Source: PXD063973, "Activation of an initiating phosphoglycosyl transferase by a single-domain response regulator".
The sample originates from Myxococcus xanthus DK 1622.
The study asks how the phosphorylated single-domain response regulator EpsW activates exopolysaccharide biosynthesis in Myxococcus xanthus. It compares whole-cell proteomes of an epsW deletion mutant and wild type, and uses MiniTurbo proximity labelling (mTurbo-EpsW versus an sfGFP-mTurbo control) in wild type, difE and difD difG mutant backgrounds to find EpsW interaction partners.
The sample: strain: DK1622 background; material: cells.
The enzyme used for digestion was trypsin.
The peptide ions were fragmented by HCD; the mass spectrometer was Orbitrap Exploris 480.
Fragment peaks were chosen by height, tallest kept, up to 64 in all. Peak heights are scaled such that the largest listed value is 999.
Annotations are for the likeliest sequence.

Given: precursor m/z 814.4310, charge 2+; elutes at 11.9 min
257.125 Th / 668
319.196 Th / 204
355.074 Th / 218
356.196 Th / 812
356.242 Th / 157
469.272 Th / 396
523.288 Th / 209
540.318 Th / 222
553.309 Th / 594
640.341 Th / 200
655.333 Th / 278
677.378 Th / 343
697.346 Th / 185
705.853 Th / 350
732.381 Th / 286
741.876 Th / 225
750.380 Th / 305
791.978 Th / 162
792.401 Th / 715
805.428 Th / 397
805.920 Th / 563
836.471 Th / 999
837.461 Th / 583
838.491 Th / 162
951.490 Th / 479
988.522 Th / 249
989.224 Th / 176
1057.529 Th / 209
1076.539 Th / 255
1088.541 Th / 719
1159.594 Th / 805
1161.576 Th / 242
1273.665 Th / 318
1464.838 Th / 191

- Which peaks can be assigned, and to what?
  {"319.20": "y3 +TAK", "553.31": "y5 +PH", "640.34": "y6 +S", "836.47": "y8 +PV", "951.49": "y9 +D", "1088.54": "y10 +H", "1159.59": "y11 +A", "257.13": "b3 +GAQ", "356.20": "b4 +V", "469.27": "b5 +I", "540.32": "b6 +A", "677.38": "b7 +H", "792.40": "b8 +D", "988.52": "b10 +PV", "655.33": "b13²⁺ +SPH", "705.85": "b14²⁺ +T", "741.88": "y14-NH3²⁺", "523.29": "b6-NH3", "1057.53": "b11-H2O", "697.35": "b14-NH3²⁺", "732.38": "b15-H2O²⁺", "805.43": "p-H2O²⁺", "805.92": "p-NH3²⁺"}

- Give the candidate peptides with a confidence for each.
  GAQVIAHDPVSPHTAK (prob. 0.99)

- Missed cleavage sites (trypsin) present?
  Zero.

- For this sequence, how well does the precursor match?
  The calculated value is m/z 814.4312, and the resulting error is -0.2 ppm.

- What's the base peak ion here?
  The identity of the m/z 836.471 peak is y8: the last 8 residues (PVSPHTAK), charge 1+.

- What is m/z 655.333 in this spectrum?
  Peak m/z 655.333 -> b13²⁺: the first 13 residues (GAQVIAHDPVSPH), charge 2+.